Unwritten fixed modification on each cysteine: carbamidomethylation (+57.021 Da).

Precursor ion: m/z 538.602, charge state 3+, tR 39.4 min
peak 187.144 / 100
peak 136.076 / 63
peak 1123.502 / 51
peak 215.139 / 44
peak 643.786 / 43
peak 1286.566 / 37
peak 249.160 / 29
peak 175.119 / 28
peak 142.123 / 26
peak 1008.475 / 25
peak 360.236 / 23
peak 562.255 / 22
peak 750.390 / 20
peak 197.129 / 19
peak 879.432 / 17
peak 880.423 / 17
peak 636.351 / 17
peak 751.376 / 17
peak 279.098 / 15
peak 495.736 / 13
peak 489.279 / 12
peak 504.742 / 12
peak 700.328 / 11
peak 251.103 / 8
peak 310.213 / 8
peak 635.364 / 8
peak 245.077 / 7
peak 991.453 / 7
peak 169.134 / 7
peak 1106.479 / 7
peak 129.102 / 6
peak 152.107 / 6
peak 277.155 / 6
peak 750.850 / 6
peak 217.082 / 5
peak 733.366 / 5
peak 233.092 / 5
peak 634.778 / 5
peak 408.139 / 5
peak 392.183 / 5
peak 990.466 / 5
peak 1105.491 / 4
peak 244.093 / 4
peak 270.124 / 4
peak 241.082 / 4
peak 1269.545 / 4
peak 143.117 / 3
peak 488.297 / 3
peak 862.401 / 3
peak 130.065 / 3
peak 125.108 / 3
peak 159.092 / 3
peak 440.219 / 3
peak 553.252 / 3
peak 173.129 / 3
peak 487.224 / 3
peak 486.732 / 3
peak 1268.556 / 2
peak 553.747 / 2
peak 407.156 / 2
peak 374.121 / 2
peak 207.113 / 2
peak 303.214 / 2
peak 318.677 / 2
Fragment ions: imm(Y) at 136.08, y1 at 175.12, a2 at 187.14, b2-H2O at 197.13, b2 at 215.14, internal DQ(deam)-CO at 217.08, internal EN at 244.09, internal DQ(deam) at 245.08, internal IY-CO at 249.16, internal YD-CO at 251.10, internal IY at 277.16, internal YD at 279.10, y2 at 303.21, b3-H2O at 310.21, y5 2+ at 318.68, y3 at 360.24, internal DQ(deam)E at 374.12, internal IYD at 392.18, internal YDQ(deam) at 408.14, y7 2+ at 440.22, y4 at 489.28, y8-H2O 2+ at 495.74, y8 2+ at 504.74, y9-H2O 2+ at 553.25, y9-NH3 2+ at 553.75, y9 2+ at 562.26, y10-H2O 2+ at 634.78, y5 at 636.35, y10 2+ at 643.79, y11 2+ at 700.33, y6-NH3 at 733.37, y6 at 750.39, y12 2+ at 750.85, y7-NH3 at 862.40, y7 at 879.43, y8-H2O at 990.47, y8-NH3 at 991.45, y8 at 1008.48, y9-H2O at 1105.49, y9-NH3 at 1106.48, y9 at 1123.50, y10-H2O at 1268.56, y10-NH3 at 1269.55, y10 at 1286.57
Hits:
1) ITIYDQ(deam)ENFQ(deam)GKR, fairly high, 95%
Mods: deamidation on Q6 and deamidation on Q10 | Elemental formula: C71H108N18O25 | Calculated mass: 1612.7733 Da | Observed mass: 1612.784 Da | Order not shown by the fragments: none

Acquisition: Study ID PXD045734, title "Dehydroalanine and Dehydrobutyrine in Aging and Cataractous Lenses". In terms of species, the sample is from Homo sapiens. Conditions of this sample: material: lens fiber cells; extract: urea-insoluble fraction; lens region: outer nucleus. Peptides were produced with trypsin as the protease. The instrument in this experiment was Q Exactive; ions were fragmented by HCD.